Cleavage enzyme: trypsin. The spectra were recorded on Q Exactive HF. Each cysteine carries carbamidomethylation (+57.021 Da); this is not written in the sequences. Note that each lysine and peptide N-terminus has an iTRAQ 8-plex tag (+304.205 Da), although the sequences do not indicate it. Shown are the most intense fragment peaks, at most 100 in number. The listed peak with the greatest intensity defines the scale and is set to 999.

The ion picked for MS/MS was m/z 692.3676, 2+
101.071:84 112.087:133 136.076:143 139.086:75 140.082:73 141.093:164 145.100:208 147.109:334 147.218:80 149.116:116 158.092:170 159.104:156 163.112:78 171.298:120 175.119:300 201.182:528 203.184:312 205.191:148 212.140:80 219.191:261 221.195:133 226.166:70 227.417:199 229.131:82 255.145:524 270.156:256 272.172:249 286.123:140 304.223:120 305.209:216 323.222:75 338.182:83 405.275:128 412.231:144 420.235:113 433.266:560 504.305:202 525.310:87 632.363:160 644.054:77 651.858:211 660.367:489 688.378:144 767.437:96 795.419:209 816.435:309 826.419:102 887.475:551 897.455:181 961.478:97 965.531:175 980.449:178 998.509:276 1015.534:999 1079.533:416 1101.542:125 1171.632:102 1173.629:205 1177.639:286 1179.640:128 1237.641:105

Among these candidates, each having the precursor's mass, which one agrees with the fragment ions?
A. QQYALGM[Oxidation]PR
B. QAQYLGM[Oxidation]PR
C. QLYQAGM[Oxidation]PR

Candidate B: QAQYLGM[Oxidation]PR. b and y ions matched: 5 for A, 7 for B and 4 for C.

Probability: 0.99
Peak assignments:
- 101.07: immonium Q
- 112.09: immonium R-NH3
- 136.08: immonium Y
- 158.09: y1-NH3
- 175.12: y1
- 255.15: y2-NH3
- 272.17: y2
- 305.21: tag ion
- 405.28: a1
- 412.23: y4-CH4SO
- 433.27: b1
- 504.31: b2
- 525.31: y5-CH4SO
- 632.36: b3
- 660.37: prec-CH4SO^2
- 688.38: y6-CH4SO
- 795.42: b4
- 816.44: y7-CH4SO
- 965.53: b6